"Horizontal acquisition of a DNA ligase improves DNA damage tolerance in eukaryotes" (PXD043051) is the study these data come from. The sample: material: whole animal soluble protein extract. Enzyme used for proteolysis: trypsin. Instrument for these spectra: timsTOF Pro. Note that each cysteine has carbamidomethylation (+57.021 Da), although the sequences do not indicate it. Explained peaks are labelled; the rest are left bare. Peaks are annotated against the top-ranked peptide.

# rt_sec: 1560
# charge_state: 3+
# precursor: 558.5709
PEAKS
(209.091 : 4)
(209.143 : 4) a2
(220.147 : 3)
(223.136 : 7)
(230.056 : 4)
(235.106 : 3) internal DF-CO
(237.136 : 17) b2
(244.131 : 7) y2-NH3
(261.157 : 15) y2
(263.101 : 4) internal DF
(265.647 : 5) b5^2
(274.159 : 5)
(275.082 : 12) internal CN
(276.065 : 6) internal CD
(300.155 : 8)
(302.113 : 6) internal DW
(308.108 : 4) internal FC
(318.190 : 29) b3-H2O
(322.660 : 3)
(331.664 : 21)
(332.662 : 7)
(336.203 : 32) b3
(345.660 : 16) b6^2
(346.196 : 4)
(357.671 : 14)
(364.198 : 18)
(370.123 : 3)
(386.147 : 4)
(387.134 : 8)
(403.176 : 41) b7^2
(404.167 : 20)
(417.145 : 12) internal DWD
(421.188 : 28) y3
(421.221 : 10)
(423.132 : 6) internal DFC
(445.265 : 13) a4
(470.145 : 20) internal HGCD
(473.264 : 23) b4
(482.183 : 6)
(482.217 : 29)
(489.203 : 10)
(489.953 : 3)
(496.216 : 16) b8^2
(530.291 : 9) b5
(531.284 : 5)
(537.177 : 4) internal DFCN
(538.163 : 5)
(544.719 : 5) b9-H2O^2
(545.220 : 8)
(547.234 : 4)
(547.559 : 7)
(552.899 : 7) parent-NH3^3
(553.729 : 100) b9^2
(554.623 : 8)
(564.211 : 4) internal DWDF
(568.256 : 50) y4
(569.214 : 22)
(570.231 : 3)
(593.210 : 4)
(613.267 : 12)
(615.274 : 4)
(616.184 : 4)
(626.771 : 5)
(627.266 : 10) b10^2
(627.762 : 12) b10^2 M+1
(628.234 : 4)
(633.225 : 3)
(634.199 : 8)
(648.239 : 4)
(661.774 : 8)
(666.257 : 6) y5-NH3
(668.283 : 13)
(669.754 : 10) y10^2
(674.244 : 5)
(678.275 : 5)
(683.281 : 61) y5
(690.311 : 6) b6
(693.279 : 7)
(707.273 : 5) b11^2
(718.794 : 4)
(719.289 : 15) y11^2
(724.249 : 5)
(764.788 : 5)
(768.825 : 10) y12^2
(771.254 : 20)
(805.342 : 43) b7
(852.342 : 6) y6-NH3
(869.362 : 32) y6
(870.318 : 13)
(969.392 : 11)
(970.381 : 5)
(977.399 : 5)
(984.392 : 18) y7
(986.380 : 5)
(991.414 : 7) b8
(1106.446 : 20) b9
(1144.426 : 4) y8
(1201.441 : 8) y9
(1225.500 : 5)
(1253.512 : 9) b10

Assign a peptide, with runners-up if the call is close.
HVVHGCDWDFCNK, 0.99

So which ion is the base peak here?
The peak at m/z 553.729 is assigned to b9^2, which represents the first 9 residues (HVVHGCDWD), charge 2+.